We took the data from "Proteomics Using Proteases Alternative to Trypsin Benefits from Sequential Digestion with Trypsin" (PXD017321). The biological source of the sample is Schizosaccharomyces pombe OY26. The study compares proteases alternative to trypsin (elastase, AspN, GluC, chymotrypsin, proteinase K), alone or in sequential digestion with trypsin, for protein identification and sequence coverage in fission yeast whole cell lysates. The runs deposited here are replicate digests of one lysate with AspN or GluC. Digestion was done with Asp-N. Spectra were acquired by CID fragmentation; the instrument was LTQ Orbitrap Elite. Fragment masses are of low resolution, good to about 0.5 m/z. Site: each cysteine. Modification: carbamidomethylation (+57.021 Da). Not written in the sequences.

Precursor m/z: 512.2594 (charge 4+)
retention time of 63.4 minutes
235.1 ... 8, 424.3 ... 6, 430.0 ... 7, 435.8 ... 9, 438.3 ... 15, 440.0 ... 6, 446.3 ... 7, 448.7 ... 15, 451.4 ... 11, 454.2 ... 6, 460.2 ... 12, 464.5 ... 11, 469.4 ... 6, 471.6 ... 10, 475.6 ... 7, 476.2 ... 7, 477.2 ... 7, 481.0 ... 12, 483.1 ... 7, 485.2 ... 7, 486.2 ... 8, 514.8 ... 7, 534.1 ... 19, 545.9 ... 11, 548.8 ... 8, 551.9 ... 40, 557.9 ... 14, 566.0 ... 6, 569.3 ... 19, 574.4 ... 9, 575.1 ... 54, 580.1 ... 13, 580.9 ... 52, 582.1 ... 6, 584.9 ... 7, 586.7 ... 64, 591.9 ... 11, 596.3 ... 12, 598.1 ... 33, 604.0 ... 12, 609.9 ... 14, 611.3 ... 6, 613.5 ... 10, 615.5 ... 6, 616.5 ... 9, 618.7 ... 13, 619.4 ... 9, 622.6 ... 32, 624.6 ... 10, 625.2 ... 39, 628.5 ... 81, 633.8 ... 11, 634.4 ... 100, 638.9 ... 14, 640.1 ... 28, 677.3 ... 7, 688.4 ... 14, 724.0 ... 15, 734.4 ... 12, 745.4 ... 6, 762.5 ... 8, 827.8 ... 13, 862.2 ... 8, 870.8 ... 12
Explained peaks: 586.7 [y9++], 438.3 [b7++], 551.9 [b13+++], 870.8 [b14++], 580.9 [b14+++], 634.4 [b15+++]
Leading candidate: DKLNKLYPKYNFQSCQ (outside chance)
Measured neutral mass: 2045.008 Da